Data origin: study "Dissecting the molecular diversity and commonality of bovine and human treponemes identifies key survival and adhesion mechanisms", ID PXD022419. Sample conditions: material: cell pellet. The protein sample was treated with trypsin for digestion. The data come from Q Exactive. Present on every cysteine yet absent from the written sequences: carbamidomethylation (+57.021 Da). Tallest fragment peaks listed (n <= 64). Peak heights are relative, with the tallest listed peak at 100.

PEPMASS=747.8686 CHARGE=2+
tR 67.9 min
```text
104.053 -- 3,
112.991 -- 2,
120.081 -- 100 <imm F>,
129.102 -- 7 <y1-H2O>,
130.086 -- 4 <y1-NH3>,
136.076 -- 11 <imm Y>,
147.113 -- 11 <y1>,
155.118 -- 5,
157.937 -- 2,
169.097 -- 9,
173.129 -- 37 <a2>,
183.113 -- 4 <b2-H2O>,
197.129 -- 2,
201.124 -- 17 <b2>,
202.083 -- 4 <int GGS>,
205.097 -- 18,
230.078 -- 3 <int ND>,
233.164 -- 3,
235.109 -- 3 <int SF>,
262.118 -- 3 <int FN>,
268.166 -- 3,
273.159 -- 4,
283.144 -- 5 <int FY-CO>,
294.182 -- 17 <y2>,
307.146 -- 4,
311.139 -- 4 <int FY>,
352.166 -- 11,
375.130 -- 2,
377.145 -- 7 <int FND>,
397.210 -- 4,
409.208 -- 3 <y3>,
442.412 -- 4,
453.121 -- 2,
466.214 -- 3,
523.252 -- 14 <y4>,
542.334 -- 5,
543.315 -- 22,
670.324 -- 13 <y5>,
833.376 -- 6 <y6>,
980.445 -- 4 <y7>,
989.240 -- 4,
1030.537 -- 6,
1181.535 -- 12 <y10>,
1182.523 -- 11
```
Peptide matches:
1. LSLGGSFYFNDFK (confidence 0.99)
Mods: none | Calculated mass: 1493.7191 Da | Precursor mass error: +2.4 ppm | Explained intensity: 69% | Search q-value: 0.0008 | Observed mass: 1493.723 Da | Residues whose order the peaks leave open: L1-S2, G4-S6